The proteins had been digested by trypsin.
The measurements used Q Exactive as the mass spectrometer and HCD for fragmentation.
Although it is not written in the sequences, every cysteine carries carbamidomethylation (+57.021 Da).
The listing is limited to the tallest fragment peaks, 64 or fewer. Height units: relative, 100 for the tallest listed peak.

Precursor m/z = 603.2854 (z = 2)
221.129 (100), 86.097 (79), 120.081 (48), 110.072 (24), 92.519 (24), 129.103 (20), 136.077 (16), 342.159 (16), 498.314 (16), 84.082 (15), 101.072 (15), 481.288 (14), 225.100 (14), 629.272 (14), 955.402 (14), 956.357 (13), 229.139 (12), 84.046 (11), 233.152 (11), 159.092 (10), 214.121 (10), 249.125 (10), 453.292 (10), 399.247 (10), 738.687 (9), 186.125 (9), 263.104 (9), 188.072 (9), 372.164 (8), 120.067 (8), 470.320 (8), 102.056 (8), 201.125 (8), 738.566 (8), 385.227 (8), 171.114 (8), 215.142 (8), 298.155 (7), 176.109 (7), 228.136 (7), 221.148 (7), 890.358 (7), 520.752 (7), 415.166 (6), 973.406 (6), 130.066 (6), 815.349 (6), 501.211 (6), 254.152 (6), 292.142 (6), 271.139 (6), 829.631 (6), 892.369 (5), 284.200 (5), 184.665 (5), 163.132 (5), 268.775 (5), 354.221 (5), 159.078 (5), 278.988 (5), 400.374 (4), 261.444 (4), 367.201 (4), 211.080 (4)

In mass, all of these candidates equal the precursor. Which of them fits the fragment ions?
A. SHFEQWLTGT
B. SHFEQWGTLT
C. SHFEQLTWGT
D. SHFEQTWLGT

B, namely SHFEQWGTLT. Matched ions (b and y): 6 for A, 8 for B, 5 for C and 5 for D.

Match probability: 99%
What each peak is: 84.05 [E-H2O immonium], 86.10 [L/I immonium], 101.07 [Q immonium], 102.06 [y1-H2O], 110.07 [H immonium], 120.07 [y1], 120.08 [F immonium], 159.09 [W immonium], 215.14 [y2-H2O], 225.10 [b2], 233.15 [y2], 372.16 [b3], 501.21 [b4], 629.27 [b5], 815.35 [b6], 955.40 [b8-H2O], 973.41 [b8]